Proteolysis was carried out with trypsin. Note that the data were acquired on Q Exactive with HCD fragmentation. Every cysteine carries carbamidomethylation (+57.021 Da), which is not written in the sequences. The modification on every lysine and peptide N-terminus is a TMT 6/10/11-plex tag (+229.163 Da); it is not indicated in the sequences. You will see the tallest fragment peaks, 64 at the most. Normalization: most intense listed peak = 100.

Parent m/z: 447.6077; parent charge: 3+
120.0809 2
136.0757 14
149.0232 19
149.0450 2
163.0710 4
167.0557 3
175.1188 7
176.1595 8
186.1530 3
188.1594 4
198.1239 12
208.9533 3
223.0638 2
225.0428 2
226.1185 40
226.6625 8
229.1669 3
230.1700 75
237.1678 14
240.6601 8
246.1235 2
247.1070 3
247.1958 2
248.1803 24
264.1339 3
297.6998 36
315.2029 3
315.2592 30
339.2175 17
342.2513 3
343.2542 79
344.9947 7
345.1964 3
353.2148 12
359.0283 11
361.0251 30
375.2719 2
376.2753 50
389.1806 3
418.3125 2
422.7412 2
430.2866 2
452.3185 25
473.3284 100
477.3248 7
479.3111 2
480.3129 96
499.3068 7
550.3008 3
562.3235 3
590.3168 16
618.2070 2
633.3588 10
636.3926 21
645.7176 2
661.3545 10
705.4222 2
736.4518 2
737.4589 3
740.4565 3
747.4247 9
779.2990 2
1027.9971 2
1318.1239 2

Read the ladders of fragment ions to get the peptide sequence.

The precursor at m/z 447.6077, charge 3+, has a neutral mass of 1339.801 Da.

With water plus a proton (19.018) as the starting point, the y ladder from the C-terminus reads:
y1 376.2753: +357.2575 = K(+229.16)
y2 473.3284: +97.0531 = P
y3 636.3926: +163.0642 = Y
Remainder from the last y ion to MH+: 704.42 = a stretch of undetermined residues

We read the b series from the N-terminus, starting from a proton (1.007):
b1 343.2542: +342.2469 = L/I with the terminal +229.16
b2 480.3129: +137.0587 = H
b4 705.4222: +225.1093 = a gap that fits P + Q (order open)
Remainder from the last b ion to MH+ minus water: 617.38 = a stretch of undetermined residues

Result: LH<225.1093>YPK, incomplete where a mass is shown. Each L may be isoleucine.

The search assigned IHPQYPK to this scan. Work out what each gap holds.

Gap 225.1093 -> PQ (225.111)
The whole peptide comes to 1339.802 Da, against 1339.801 measured.

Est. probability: 95%
Annotated peaks:
* 136.08 = Y immonium
* 198.12 = int PQ-28
* 226.12 = int PQ
* 230.17 = cleaved tag
* 237.17 = y(2)(2+)
* 240.66 = b(2)(2+)
* 315.26 = a(1)
* 343.25 = b(1)
* 353.21 = b(4)(2+)
* 376.28 = y(1)
* 389.18 = int PQY
* 422.74 = y(5)-17(2+)
* 452.32 = a(2)
* 473.33 = y(2)
* 480.31 = b(2)
* 636.39 = y(3)
* 705.42 = b(4)
* 747.42 = y(4)-17